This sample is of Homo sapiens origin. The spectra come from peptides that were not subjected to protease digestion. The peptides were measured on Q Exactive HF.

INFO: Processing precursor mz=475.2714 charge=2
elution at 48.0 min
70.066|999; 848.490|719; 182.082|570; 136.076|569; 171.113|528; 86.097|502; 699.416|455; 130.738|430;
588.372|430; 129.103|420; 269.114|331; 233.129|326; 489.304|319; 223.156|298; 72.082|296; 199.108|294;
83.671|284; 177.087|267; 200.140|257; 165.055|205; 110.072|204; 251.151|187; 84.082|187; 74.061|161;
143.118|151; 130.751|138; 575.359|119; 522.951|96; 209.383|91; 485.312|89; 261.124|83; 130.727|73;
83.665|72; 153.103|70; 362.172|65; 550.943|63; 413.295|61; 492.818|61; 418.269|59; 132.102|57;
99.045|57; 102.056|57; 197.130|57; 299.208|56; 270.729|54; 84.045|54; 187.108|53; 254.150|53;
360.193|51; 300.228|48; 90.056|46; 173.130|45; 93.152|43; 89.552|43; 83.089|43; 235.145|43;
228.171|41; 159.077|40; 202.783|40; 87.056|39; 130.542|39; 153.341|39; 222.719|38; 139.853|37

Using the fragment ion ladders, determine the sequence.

The precursor's neutral mass is 948.528 Da, given m/z 475.2714 and charge 2+.

In the y series, reading runs from the C-terminus and begins at water plus a proton (19.018):
y1 90.056: +71.038 = A
y2 177.087: +87.031 = S
y4 418.269: +241.182 = possibly K + L/I
y5 489.304: +71.035 = A
y6 588.372: +99.068 = V
y8 848.490: +260.118 = possibly L/I + M(+15.99), or P + Y
Beyond the last y ion, up to the whole peptide (MH+): 101.05 = T

From a start of one proton (1.007), the b ions read from the N-terminal end:
b2 199.108: +198.101 = possibly P + T
b3 362.172: +163.064 = Y

The complement of y 848.490 lies 97.06 from b 199.108: P

Putting the steps together: TPYVA[gap 241.182]SA. This is not a full sequence.

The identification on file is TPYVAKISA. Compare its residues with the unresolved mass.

241.182 Da is KI, whose residues add up to 241.179.
Its calculated mass is 948.528 Da, and the precursor gives 948.528.

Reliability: 0.99
Labelled peaks: immonium P at 70.066; immonium V at 72.082; a1 at 74.061; immonium K-NH3 at 84.082; immonium L/I at 86.097; y1 at 90.056; immonium Y at 136.076; y2-H2O at 159.077; a2 at 171.113; y2 at 177.087; b2 at 199.108; int. AK at 200.140; int. PY-CO at 233.129; int. PY at 261.124; int. VAK at 299.208; int. PYV at 360.193; b3 at 362.172; y4 at 418.269; y5 at 489.304; y6 at 588.372; y8 at 848.490